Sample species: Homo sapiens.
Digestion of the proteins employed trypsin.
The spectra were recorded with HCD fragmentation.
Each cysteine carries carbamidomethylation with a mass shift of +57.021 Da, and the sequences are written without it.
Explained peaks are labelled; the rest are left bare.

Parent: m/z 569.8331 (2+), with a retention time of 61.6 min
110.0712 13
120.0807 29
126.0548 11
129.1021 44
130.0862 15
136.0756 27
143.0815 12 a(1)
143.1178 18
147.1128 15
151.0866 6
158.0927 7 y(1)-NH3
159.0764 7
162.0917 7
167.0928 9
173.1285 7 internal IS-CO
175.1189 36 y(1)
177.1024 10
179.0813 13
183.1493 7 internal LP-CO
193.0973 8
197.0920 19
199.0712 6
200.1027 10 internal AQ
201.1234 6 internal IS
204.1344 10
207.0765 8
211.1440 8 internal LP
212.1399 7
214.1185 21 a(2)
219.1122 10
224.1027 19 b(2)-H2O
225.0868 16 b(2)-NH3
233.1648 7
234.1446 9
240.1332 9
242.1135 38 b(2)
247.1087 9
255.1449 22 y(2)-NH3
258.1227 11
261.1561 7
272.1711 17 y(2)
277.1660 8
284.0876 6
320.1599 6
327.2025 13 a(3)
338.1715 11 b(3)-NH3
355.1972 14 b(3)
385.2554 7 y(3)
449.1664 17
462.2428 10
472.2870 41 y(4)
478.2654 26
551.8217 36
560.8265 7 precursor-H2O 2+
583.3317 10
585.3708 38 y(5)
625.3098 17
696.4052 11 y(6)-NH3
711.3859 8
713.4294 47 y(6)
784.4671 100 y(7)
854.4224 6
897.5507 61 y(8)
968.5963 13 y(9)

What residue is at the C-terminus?
Arginine, written R.

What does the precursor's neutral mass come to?
With 1.00728 as the proton mass, (m/z − 1.00728) × 2 = 1137.652 Da.

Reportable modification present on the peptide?
Affirmative: acetylation on the N-terminus.

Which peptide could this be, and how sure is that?
[Acetyl]-QALAQISLPR (prob. 99%)

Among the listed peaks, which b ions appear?
b2 and b3.

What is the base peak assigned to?
m/z 784.4671 is labelled y(7), which refers to the last 7 residues (AQISLPR), charge 1+.

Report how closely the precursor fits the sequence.
From the calculated m/z, 569.8326, an error of +0.9 ppm follows.

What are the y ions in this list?
y1, y2, y3, y4, y5, y6, y7, y8 and y9.